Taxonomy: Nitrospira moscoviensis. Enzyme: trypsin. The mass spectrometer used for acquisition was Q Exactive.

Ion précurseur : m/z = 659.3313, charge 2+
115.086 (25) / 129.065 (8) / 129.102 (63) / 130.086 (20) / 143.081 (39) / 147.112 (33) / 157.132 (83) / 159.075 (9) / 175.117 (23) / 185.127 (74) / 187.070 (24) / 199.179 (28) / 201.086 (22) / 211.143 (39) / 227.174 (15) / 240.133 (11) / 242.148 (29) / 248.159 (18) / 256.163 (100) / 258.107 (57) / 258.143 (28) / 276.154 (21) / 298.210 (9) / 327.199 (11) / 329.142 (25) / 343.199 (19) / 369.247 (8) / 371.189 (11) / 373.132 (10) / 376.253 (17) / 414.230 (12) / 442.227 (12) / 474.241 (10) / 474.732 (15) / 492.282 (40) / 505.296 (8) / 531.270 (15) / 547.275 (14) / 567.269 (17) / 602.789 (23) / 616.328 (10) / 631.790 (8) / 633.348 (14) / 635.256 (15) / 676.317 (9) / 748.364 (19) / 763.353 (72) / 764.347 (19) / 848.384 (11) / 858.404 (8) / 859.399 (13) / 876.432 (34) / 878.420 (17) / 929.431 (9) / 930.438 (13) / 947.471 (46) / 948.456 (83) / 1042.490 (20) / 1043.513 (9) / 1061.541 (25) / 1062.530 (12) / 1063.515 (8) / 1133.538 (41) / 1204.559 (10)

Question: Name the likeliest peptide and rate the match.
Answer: LAGEAISERDEK 99%

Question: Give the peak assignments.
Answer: 129.102 y1-H2O, 130.086 y1-NH3, 147.112 y1, 157.132 a2, 185.127 b2, 242.148 b3, 258.107 AGE internal, 258.143 y2-H2O, 276.154 y2, 329.142 AGEA internal, 371.189 b4, 414.230 a5, 442.227 b5, 474.241 y8++, 547.275 y4, 567.269 y10++, 602.789 y11++, 676.317 y5, 763.353 y6, 859.399 y7-NH3, 876.432 y7, 930.438 y8-NH3, 947.471 y8, 1133.538 y10, 1204.559 y11